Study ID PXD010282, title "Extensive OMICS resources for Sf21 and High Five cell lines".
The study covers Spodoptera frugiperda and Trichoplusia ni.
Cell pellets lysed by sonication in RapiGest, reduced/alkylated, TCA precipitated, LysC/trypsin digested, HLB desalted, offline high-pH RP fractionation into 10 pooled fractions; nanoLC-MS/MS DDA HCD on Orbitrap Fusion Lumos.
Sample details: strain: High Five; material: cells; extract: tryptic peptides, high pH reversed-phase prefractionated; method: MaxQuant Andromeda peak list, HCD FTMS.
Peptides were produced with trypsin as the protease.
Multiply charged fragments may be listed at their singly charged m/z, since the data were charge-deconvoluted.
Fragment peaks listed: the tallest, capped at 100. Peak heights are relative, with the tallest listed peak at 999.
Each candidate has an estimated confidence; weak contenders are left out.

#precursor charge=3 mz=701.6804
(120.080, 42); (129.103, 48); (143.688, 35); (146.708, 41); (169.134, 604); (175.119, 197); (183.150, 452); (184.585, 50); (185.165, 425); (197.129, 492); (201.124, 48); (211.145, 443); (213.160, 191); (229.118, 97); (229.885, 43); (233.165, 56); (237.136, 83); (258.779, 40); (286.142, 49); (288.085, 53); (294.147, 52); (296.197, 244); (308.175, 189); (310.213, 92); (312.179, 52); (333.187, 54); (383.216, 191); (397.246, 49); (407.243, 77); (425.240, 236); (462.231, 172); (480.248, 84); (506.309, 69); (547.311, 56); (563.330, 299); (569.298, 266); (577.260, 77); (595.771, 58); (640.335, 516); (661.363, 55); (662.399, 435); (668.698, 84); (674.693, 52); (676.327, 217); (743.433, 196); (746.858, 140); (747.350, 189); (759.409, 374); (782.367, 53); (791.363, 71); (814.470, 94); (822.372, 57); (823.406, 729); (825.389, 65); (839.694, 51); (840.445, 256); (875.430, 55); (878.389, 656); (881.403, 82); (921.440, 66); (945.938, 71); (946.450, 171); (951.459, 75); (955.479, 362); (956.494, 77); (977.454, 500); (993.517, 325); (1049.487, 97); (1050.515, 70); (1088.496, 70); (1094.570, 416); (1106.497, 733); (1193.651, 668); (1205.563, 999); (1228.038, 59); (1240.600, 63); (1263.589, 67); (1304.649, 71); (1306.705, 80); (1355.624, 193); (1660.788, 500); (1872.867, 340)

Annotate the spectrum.
y1+	175.119
a2+	185.165
b2+	213.160
internal-DAV	286.142
y2+	312.179
y3+	383.216
b4-H2O+	425.240
y4+	569.298
y5+	640.335
y13++	746.858
y14++	782.367
y15-NH3++	822.372
y7-NH3+	823.406
y7+	840.445
y16++	881.403
y17++	945.938
y8+	955.479
b10+	1049.487
y11+	1240.600
b12+	1263.589
y12+	1355.624
y15+	1660.788
y17-H2O+	1872.867

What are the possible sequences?
VLETPAHDDAVDSIAWAHR, 0.99

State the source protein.
Bromodomain and WD repeat-containing protein 3 (LOC113505718, A0A7E5WUW7, Trichoplusia ni), residues 367 to 385.

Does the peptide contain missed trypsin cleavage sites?
Zero missed sites.